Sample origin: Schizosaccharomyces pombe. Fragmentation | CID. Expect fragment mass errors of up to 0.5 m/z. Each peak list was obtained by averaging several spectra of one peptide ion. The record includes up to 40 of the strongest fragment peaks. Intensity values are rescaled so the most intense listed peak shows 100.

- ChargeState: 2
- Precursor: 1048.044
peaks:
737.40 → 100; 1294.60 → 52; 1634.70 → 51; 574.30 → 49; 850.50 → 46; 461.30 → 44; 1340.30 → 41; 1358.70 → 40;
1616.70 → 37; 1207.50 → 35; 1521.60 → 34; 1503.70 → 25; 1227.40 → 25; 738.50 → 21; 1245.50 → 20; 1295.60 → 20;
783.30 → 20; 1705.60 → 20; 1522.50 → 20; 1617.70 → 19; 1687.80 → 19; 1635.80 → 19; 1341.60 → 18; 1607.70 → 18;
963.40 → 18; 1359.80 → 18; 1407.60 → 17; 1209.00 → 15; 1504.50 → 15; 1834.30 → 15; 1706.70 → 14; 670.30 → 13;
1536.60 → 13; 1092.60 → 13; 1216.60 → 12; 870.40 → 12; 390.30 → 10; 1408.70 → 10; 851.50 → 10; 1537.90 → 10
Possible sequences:
1. SLSSLAELSDEILYLAQDK (secure, 99%)
Modifications: none | Monoisotopic mass: 2094.0732 Da | Protein match: Ubiquinone biosynthesis protein coq9, mitochondrial (coq9, O13850) | Residues: 156-174 | Order not fixed by the main ion series: S1-L5, Q17-K19
Peak identities: y6 (737.40), y11 (1294.60), b15 (1634.70), y5 (574.30), y7 (850.50), y4 (461.30), b13 (1358.70), b15-H2O (1616.70), y10 (1207.50), b14 (1521.60), b14-H2O (1503.70), b12-H2O (1227.40), y6 isotope (738.50), b12 (1245.50), y11 isotope (1295.60), b8-H2O (783.30), b16 (1705.60), b14 isotope (1522.50), b15-H2O isotope (1617.70), b16-H2O (1687.80), b15 isotope (1635.80), y14 (1607.70), y8 (963.40), b13 isotope (1359.80), y12 (1407.60), b14-H2O isotope (1504.50), b16 isotope (1706.70), b7-H2O (670.30), y13 (1536.60), y9 (1092.60), b9-H2O (870.40), y3 (390.30), y12 isotope (1408.70), y7 isotope (851.50)